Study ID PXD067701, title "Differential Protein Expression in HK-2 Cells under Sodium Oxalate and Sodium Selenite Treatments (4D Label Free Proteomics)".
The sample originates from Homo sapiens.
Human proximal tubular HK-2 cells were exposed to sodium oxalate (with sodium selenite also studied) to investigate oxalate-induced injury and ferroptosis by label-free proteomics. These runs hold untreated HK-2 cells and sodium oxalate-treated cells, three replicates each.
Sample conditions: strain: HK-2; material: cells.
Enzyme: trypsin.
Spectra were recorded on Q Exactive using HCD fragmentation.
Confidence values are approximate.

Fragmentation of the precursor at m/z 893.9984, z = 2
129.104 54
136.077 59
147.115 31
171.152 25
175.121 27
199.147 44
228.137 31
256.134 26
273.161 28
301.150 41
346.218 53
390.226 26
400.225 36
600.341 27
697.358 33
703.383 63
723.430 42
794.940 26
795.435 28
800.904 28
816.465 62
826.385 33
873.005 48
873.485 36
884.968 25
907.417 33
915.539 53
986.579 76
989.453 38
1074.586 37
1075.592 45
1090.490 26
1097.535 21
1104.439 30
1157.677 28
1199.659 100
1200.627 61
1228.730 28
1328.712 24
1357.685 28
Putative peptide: VVFLEPLKDTAAGQNGK 0.90
Mods: none; Elemental formula: C80H131N21O25; Explained intensity: 24%; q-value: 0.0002; From protein: Amphoterin-induced protein 2 (AMIGO2, Q86SJ2); Location: 466-482; Organism: Homo sapiens; Measured neutral mass: 1785.982 Da
Fragment assignments:
y1 147.115
y12 1199.659
b2 199.147
b3 346.218
y1-H2O 129.104
y3-NH3 301.150
a2 171.152
precursor-H2O++ 884.968